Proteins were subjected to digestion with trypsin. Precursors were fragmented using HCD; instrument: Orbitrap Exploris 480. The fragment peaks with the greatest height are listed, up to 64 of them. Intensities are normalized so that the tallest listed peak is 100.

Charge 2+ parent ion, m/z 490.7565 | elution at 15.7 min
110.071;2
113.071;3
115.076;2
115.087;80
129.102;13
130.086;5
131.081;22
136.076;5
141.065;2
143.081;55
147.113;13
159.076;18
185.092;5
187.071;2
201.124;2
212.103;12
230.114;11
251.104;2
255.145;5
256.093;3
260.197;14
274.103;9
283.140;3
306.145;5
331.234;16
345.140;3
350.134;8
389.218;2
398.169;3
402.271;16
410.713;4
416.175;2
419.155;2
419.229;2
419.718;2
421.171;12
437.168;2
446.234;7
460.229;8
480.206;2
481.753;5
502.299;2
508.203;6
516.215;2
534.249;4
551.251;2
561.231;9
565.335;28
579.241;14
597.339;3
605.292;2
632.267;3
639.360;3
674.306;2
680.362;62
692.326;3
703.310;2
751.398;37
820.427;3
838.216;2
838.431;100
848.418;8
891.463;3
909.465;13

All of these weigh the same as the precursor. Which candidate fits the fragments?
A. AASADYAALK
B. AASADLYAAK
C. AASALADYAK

Option A, AASADYAALK.

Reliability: 99%
Annotated peaks: a2 = 115.087, y1-H2O = 129.102, y1-NH3 = 130.086, AS-CO internal = 131.081, Y immonium = 136.076, AS-H2O internal = 141.065, b2 = 143.081, y1 = 147.113, AS internal = 159.076, AD internal = 187.071, b3-H2O = 212.103, b3 = 230.114, SAD-H2O internal = 256.093, y2 = 260.197, SAD internal = 274.103, b4-H2O = 283.140, YAA internal = 306.145, y3 = 331.234, ASAD internal = 345.140, ADY internal = 350.134, b5-H2O = 398.169, y4 = 402.271, y8-H2O²⁺ = 410.713, b5 = 416.175, YAAL internal = 419.229, y8²⁺ = 419.718, ADYA internal = 421.171, SADY internal = 437.168, y9-H2O²⁺ = 446.234, prec-H2O²⁺ = 481.753, b6-H2O = 561.231, y5 = 565.335, b6 = 579.241, b7-H2O = 632.267, y6 = 680.362, b8-H2O = 703.310, y7 = 751.398, y8-H2O = 820.427, y8 = 838.431, y9-H2O = 891.463, y9 = 909.465